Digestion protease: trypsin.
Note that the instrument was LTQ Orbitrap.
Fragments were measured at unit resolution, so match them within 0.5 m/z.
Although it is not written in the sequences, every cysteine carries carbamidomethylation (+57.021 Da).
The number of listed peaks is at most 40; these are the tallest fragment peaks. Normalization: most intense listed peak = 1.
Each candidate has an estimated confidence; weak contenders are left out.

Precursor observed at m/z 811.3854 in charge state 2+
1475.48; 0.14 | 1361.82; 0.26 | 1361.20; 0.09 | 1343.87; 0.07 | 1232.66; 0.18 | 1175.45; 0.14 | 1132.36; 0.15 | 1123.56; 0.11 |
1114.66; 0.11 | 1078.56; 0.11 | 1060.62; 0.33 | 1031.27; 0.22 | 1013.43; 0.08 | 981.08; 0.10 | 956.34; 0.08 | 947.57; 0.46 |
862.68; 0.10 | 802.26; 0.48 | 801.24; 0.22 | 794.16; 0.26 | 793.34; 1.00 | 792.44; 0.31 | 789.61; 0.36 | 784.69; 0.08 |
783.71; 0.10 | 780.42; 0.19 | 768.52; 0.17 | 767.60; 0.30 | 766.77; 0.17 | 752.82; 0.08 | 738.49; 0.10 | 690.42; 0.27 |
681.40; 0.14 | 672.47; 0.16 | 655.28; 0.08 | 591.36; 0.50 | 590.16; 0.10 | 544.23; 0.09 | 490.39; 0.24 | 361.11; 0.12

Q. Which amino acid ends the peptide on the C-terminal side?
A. The residue is lysine (K).

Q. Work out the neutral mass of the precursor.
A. 1620.756 Da; that is (m/z − 1.00728) times 2.

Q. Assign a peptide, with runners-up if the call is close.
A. MEEGDLEQVTETLK
Assignment confidence: 0.99
Alternatives: none

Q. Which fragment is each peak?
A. 361.11 y3; 490.39 y4; 591.36 y5; 690.42 y6; 947.57 y8; 1060.62 y9; 1175.45 y10; 1232.66 y11; 1361.82 y12; 681.40 y12^2; 1031.27 b9; 1132.36 b10; 1475.48 b13; 1343.87 y12-H2O; 544.23 b5-H2O; 1013.43 b9-H2O; 1114.66 b10-H2O; 672.47 y6-H2O or y12-H2O^2; 802.26 prec-H2O^2